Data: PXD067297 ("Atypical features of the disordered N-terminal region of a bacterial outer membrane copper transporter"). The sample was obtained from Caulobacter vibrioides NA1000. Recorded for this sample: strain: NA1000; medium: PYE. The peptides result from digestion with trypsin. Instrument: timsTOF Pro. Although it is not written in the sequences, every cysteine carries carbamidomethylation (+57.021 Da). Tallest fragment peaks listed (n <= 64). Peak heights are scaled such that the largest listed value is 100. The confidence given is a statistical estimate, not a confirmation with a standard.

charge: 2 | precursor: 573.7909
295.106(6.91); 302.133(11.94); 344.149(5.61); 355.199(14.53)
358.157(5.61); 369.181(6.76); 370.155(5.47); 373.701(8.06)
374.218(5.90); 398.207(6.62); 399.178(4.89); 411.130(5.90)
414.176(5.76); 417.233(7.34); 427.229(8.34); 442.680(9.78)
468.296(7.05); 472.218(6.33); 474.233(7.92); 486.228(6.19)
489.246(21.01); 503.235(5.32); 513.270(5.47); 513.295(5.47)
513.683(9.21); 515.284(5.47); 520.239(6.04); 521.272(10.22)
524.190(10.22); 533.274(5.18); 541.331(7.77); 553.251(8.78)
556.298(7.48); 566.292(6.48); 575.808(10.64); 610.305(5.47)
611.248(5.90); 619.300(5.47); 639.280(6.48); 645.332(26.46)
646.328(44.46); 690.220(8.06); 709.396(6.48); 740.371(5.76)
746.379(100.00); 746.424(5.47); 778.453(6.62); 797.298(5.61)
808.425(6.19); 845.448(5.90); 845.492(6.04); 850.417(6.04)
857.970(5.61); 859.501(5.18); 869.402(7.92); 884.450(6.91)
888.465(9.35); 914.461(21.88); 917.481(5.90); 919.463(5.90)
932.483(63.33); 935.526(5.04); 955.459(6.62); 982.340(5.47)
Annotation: b3 (302.13); y4 (374.22); y5-NH3 (472.22); y5 (489.25); y7 (645.33); y8 (746.38); y9 (845.45); y10-H2O (914.46); y10 (932.48)
Rank 1: DVSVTGVDAAGR
How sure: confident
Modified residues: none
Share of listed intensity explained: 39%
Bond coverage: 6 of 11
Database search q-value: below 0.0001
Source protein: Glycosyltransferase family 99 protein WbsX (CCNA_00669, A0A0H3C4C1)
Order not shown by the fragments: D1-V2, G6-V7, A9-R12